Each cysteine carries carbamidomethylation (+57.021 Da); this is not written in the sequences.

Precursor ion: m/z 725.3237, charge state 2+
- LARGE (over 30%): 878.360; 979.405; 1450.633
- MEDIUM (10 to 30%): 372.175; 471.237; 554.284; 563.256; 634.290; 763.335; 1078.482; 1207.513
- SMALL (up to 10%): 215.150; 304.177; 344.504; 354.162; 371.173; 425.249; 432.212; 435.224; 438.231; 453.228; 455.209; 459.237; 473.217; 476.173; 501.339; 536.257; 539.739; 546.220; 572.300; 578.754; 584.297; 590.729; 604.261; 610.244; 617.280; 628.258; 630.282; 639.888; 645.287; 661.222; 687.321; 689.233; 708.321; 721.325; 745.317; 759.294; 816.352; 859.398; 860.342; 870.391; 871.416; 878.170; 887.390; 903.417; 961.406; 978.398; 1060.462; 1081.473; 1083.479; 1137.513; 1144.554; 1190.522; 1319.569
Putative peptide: EIEVTDEAMEQR (almost certain, 99%)
Monoisotopic mass: 1448.6453 Da
Error: -8.6 ppm
Cleavages seen: 8 of 11
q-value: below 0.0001
Protein: Transcription elongation factor Spt6 (PDIGIT_LOCUS15672, A0A9W4UUK2)
Position in protein: 273-284
Species: Periconia digitata
Stretches of unproven order: E1-I2, E10-R12
Peak identities: y3 = 432.212, y4 = 563.256, y5 = 634.290, y6 = 763.335, y7 = 878.360, y8 = 979.405, y9 = 1078.482, y9(2+) = 539.739, y10 = 1207.513, y10(2+) = 604.261, b3 = 372.175, b4 = 471.237, b6 = 687.321, b7 = 816.352, b8 = 887.390, y4-NH3 = 546.220, y6-H2O = 745.317, y7-H2O = 860.342, y8-H2O = 961.406, y9-H2O = 1060.462, b3-H2O = 354.162, b4-H2O = 453.228, b5-H2O = 554.284, a8 = 859.398

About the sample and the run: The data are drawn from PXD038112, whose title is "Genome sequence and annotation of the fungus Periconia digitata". Derived from Periconia digitata. Sample conditions: strain: Y3 (CNCM I-4278); material: mycelium. The protein sample was treated with trypsin for digestion. Analysis was carried out on timsTOF Pro.